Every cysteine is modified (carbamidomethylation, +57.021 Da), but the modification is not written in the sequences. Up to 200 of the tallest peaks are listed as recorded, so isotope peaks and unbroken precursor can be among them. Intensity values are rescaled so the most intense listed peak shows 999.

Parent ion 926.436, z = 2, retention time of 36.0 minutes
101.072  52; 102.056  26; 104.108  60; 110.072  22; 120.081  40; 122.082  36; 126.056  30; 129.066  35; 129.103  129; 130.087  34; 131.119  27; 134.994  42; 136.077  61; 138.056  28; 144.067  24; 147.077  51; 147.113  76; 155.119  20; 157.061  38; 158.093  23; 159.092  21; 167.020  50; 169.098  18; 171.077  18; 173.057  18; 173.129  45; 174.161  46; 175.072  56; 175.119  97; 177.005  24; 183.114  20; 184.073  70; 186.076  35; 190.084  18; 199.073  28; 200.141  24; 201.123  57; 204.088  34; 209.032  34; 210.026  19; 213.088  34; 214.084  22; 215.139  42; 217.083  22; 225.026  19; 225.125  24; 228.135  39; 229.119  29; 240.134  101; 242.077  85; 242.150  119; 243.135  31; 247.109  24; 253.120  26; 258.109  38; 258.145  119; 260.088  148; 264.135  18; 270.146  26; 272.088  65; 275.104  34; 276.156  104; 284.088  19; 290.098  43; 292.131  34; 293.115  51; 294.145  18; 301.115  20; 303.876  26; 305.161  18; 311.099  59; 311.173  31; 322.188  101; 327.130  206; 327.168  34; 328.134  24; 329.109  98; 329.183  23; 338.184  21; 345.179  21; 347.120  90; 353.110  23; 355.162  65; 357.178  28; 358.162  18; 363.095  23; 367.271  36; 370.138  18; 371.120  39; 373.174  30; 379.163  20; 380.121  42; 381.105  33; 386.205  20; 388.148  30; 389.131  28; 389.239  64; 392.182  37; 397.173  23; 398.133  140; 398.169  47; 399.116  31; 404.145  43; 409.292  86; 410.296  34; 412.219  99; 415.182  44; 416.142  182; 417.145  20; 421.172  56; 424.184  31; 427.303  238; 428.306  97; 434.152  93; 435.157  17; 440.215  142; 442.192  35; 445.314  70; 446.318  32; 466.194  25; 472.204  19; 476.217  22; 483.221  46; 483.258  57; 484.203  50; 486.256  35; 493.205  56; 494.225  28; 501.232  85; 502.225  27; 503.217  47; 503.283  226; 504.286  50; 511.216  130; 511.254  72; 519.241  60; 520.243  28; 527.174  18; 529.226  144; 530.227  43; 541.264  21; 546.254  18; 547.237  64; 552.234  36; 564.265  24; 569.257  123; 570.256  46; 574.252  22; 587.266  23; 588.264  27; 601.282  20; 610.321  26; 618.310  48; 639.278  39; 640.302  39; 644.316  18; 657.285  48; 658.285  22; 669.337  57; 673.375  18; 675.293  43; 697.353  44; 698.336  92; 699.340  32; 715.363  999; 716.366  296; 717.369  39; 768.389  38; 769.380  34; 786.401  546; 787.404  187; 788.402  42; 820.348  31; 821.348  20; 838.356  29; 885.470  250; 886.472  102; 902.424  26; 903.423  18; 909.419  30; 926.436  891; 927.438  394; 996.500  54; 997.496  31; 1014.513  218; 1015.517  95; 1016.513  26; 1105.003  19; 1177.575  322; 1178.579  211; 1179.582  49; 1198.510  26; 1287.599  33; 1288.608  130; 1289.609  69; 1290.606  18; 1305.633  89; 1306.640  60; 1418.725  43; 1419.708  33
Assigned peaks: {"147.11": "y1", "276.16": "y2", "389.24": "y3", "503.28": "y4", "618.31": "y5", "715.36": "y6", "786.40": "y7", "885.47": "y8", "1014.51": "y9", "1177.58": "y10", "1305.63": "y11", "1418.73": "y12", "175.07": "b2", "290.10": "b3", "347.12": "b4", "434.15": "b5", "547.24": "b6", "675.29": "b7", "838.36": "b8", "129.10": "y1-H2O", "130.09": "y1-NH3", "258.15": "y2-H2O", "486.26": "y4-NH3", "601.28": "y5-NH3", "697.35": "y6-H2O", "698.34": "y6-NH3", "768.39": "y7-H2O", "769.38": "y7-NH3", "996.50": "y9-H2O", "1288.61": "y11-NH3", "644.32": "y11-H2O²⁺", "157.06": "b2-H2O", "272.09": "b3-H2O", "329.11": "b4-H2O", "416.14": "b5-H2O", "529.23": "b6-H2O", "657.29": "b7-H2O", "820.35": "b8-H2O", "147.08": "a2", "519.24": "a6", "926.44": "parent²⁺", "169.10": "int(AP)", "173.06": "int(DG)", "173.13": "int(SL-CO)", "183.11": "int(SL-H2O)", "200.14": "int(NI-CO)", "201.12": "int(SL)", "213.09": "int(PD)", "215.14": "int(IE-CO)", "225.13": "int(IE-H2O)", "228.14": "int(NI)", "229.12": "int(EV)", "242.08": "int(SDG-H2O)", "242.15": "int(LQ)", "243.14": "int(IE)", "260.09": "int(SDG)", "264.14": "int(QY-CO)", "275.10": "int(YE-H2O)", "292.13": "int(QY)", "293.12": "int(YE)", "311.17": "int(SLQ-H2O)", "327.13": "int(PDN)", "329.18": "int(SLQ)", "357.18": "int(NIE)", "373.17": "int(DGSL)", "386.21": "int(GSLQ)", "392.18": "int(YEV)", "398.17": "int(APDN)", "421.17": "int(QYE)", "440.22": "int(PDNI)", "472.20": "int(DNIE)", "520.24": "int(QYEV)", "569.26": "int(PDNIE)", "101.07": "Imm-Q", "102.06": "Imm-E", "136.08": "Imm-Y", "328.13": "int(PDN)+i", "417.15": "b5-H2O+i", "435.16": "b5+i", "504.29": "y4+i", "530.23": "b6-H2O+i", "570.26": "int(PDNIE)+i", "658.29": "b7-H2O+i", "699.34": "y6-NH3+i", "716.37": "y6+i", "717.37": "y6+2i", "787.40": "y7+i", "788.40": "y7+2i", "821.35": "b8-H2O+i", "886.47": "y8+i", "997.50": "y9-H2O+i", "1015.52": "y9+i", "1016.51": "y9+2i", "1178.58": "y10+i", "1179.58": "y10+2i", "1289.61": "y11-NH3+i", "1290.61": "y11-NH3+2i", "1306.64": "y11+i"}
Assignment: SSDGSLQYEVAPDNIEK - very strong
Modified residues: none; Bonds covered: 15 of 16

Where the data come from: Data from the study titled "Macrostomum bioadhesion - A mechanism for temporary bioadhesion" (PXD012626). Species: Macrostomum lignano. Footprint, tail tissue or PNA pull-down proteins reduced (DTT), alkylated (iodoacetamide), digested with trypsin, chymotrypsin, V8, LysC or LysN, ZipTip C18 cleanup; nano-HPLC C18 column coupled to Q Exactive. Conditions of this sample: strain: DV1. Proteins were subjected to digestion with trypsin. Measured on Q Exactive (HCD).